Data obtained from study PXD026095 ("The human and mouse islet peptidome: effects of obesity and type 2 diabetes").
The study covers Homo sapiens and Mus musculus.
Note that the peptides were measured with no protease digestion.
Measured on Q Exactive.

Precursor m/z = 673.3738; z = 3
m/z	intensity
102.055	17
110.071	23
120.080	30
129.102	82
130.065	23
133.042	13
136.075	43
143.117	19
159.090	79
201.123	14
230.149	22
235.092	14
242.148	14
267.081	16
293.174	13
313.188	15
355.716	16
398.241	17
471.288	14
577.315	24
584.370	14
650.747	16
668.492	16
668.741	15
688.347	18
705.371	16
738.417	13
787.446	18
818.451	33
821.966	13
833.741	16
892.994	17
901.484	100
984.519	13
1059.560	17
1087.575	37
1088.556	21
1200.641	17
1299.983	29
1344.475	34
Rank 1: LAARDFINWLIQTKITD (very likely)
Molecular formula: C93H148N24O26; Precursor error: -0.0 ppm; Share of listed intensity explained: 43%; Backbone bonds with an ion: 7 of 16; Protein match: Pro-glucagon (GCG, P01275); Neutral mass: 2017.100 Da; Stretches of unproven order: L1-I7, T13-I15, T16-D17
Matched peaks:
ion	m/z
imm F	120.08
imm W	159.09
y2+	235.09
internal-IQTK	471.29
y5+	577.32
y6-NH3+	688.35
y6+	705.37
b7+	787.45
y7+	818.45
b8+	901.48
a9+	1059.56
b9+	1087.58
b10+	1200.64